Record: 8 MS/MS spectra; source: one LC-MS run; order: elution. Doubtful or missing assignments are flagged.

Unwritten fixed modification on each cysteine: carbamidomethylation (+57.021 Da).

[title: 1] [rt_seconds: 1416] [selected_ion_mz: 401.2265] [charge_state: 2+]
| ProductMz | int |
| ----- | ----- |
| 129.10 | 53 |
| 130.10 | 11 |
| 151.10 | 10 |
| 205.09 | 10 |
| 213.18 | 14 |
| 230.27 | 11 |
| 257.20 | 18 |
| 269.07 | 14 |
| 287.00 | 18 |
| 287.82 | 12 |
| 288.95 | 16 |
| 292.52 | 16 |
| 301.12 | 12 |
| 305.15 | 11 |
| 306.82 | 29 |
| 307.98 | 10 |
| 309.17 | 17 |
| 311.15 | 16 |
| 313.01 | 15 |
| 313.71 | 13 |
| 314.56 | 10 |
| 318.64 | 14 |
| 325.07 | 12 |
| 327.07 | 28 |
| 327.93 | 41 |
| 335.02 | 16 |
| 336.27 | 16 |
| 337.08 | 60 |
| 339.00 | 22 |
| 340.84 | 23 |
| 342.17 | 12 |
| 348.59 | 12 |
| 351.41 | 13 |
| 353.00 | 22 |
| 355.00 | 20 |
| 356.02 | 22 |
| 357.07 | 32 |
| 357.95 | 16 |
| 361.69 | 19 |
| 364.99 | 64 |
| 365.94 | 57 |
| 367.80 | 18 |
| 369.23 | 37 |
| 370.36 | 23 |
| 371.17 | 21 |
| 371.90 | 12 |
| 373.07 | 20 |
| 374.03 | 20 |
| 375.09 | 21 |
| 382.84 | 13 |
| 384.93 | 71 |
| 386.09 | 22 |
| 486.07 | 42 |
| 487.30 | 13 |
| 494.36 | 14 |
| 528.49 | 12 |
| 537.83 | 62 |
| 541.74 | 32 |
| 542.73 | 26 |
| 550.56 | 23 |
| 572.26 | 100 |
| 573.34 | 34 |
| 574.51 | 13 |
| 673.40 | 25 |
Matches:
#1 KTPKAAGE [75%]
#2 another sequence or form [25%]
Explained peaks:
| m/z | ion |
|---|---|
| 205.09 | y(2) |
| 213.18 | b(2)-17 |
| 230.27 | b(2) |
| 309.17 | b(3)-18 |
| 327.07 | b(3) |
| 337.08 | y(7)^2 |
| 572.26 | y(6) |
| 573.34 | y(6) isotope |
| 673.40 | y(7) |

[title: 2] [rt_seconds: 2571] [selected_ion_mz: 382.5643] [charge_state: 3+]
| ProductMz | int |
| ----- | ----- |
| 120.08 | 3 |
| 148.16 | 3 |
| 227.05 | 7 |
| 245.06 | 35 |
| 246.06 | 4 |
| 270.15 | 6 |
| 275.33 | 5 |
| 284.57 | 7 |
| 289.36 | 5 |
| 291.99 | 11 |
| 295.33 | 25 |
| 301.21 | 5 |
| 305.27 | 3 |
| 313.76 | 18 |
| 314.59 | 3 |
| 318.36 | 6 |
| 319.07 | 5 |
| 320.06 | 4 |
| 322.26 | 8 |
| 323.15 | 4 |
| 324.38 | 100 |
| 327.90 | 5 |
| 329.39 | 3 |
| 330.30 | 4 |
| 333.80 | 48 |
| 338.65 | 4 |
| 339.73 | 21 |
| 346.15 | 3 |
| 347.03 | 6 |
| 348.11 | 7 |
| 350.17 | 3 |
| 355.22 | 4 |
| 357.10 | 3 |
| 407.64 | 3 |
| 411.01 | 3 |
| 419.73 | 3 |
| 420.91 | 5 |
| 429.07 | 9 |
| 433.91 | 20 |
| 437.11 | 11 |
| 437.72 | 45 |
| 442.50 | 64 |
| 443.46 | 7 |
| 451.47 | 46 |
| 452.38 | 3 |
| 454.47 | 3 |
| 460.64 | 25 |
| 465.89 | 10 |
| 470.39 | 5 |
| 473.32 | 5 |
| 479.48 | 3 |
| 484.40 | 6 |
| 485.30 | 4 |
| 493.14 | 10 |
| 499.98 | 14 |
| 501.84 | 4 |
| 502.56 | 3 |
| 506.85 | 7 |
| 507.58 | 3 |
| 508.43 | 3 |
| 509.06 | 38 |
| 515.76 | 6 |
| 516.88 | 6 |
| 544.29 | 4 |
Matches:
#1 RILSRKFPE [85%]
#2 another sequence or form [15%]
Explained peaks:
| m/z | ion |
|---|---|
| 120.08 | imm. F |
| 148.16 | y(1) |
| 245.06 | y(2) |
| 270.15 | b(2) |
| 313.76 | b(5)^2 |
| 333.80 | b(8)^3 |
| 442.50 | b(7)-18^2 |
| 451.47 | b(7)^2 |
| 470.39 | b(4) |
| 499.98 | b(8)^2 |

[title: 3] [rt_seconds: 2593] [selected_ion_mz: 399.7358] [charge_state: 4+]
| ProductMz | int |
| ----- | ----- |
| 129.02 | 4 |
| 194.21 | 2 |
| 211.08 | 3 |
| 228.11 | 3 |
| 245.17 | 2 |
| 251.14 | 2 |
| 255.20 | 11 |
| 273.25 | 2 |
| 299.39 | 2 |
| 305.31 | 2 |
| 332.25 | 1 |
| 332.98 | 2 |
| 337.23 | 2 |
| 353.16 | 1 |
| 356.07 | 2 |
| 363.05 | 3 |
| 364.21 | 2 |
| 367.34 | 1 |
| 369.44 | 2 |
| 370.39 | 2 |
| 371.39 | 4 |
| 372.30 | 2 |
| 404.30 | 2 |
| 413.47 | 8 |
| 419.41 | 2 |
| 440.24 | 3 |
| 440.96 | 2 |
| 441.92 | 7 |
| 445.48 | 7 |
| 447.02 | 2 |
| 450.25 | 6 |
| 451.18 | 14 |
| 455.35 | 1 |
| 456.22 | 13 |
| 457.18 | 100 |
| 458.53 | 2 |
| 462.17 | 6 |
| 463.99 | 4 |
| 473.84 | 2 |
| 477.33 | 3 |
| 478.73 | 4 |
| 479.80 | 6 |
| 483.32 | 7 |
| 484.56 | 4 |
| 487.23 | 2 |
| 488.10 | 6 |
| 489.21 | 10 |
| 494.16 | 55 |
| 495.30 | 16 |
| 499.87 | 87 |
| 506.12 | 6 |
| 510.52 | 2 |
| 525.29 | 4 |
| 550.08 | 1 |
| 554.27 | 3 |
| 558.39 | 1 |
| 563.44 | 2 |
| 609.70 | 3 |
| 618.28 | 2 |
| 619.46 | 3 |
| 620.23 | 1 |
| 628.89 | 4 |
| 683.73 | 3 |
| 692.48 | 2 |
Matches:
#1 VQSRDTTAKVKHLI [95%]
Explained peaks:
| m/z | ion |
|---|---|
| 211.08 | b(2)-17 |
| 228.11 | b(2) |
| 245.17 | y(2) |
| 451.18 | y(12)-18^3 or b(12)^3 |
| 457.18 | y(12)^3 |
| 489.21 | b(13)^3 |
| 494.16 | b(9)^2 |
| 499.87 | y(13)^3 |

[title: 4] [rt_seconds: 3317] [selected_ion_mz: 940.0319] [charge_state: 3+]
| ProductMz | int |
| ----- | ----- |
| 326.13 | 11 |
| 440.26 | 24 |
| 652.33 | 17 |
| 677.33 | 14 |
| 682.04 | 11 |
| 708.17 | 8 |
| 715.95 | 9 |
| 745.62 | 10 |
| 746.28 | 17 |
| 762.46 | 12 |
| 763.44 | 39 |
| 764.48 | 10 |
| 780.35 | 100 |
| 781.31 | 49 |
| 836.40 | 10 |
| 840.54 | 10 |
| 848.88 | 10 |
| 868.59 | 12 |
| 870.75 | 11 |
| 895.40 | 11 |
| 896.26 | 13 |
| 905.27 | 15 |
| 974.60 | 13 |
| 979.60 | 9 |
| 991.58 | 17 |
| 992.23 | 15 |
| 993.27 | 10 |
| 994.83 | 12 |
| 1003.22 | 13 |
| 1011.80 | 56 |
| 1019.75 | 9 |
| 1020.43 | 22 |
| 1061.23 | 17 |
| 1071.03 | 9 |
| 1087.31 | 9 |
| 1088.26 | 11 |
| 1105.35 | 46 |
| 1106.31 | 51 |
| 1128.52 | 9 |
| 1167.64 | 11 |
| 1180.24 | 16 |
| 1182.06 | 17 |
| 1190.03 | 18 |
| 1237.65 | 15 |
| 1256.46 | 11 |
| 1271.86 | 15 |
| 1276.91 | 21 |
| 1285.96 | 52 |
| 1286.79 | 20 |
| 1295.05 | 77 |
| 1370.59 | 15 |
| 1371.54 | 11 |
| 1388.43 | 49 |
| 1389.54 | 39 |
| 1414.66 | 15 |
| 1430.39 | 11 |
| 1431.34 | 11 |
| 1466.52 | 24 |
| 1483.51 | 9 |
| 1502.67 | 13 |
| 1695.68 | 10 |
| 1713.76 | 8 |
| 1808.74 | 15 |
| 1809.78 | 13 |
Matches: unassigned

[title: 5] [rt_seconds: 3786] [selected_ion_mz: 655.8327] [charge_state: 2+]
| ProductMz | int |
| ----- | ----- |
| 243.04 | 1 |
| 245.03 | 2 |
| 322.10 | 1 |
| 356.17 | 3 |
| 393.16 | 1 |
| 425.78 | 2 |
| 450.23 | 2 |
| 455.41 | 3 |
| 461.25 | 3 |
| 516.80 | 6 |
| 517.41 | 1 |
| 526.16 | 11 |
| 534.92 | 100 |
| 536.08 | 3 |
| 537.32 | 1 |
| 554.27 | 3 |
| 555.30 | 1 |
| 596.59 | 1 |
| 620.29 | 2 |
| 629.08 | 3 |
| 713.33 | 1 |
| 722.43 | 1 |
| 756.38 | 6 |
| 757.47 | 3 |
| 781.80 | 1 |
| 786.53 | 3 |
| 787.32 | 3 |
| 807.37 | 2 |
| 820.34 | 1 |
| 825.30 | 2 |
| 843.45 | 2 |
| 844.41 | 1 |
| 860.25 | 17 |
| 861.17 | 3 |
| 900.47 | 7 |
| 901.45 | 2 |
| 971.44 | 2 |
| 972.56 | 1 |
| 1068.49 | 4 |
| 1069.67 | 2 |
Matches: none found

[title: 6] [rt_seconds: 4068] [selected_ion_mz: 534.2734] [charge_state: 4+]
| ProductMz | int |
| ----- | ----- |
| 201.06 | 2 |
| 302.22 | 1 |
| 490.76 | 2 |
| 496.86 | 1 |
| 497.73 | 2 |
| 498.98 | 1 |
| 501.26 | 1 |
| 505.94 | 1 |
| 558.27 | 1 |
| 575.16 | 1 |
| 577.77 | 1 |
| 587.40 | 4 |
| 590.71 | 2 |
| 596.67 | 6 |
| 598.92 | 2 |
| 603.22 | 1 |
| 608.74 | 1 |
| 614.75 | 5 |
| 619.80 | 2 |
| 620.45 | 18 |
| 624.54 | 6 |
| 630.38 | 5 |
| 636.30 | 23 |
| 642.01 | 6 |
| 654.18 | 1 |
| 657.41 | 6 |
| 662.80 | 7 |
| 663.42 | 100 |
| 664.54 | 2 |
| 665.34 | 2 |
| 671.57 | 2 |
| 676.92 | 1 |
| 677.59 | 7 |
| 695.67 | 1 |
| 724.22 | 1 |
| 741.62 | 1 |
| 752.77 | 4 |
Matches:
#1 DLM(+15.99)RVGGPIRQRYLDAEE [95%]
Explained peaks:
| m/z | ion |
|---|---|
| 201.06 | a(2) |
| 620.45 | b(11)^2 |
| 636.30 | y(16)^3 |
| 663.42 | b(17)^3 |

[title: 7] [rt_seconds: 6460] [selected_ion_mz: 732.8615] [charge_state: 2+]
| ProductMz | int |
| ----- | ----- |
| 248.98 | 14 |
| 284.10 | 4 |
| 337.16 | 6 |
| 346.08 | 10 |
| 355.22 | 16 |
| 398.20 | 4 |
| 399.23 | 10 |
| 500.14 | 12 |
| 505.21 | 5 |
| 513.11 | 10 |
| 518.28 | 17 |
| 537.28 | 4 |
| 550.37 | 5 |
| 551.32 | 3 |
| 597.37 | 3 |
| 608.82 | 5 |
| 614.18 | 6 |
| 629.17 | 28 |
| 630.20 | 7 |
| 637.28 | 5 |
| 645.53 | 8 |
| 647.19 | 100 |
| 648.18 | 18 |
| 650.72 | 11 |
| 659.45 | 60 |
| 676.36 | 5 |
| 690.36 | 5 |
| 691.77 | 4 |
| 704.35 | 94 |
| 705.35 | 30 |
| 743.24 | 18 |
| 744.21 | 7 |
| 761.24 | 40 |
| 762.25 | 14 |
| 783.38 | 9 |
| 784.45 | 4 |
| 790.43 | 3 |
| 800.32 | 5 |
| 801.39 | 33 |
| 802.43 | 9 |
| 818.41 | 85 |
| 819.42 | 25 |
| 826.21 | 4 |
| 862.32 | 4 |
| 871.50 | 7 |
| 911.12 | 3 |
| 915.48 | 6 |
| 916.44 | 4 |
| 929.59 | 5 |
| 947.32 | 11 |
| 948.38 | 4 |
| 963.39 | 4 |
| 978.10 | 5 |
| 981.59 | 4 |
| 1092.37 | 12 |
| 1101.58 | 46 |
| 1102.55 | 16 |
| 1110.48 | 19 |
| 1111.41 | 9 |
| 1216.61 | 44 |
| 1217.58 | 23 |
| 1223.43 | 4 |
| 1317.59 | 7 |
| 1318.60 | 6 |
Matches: unidentified

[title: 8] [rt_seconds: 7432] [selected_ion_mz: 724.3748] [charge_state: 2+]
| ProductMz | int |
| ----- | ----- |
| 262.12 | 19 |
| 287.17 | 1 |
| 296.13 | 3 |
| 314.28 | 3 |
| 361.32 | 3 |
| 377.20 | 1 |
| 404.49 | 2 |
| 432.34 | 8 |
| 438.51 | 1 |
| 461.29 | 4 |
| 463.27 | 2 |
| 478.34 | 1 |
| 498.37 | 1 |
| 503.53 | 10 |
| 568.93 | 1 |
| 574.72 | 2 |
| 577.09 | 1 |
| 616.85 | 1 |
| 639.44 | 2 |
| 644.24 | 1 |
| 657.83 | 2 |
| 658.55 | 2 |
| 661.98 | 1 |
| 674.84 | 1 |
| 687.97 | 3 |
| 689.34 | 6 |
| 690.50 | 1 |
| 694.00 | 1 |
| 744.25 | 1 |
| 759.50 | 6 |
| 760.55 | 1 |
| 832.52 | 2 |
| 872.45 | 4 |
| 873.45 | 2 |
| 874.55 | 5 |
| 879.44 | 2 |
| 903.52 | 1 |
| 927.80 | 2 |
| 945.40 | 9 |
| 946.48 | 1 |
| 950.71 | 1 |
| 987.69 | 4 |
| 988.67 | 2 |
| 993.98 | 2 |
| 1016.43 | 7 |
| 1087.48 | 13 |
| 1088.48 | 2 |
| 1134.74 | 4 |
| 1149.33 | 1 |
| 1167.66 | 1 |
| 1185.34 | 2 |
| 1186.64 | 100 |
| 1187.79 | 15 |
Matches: no confident match

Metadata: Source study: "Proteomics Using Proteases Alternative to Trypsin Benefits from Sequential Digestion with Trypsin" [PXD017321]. Taxonomy: Schizosaccharomyces pombe OY26. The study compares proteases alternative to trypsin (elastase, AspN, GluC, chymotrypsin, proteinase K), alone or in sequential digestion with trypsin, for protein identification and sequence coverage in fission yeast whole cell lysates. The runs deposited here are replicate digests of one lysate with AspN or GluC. The sample: strain: oy26; material: whole cell lysate; extract: in-gel digest with GluC. Protein cleavage by Glu-C. Fragmentation was carried out by CID, with LTQ Orbitrap Elite as the instrument. Fragments were measured at unit resolution, so match them within 0.5 m/z.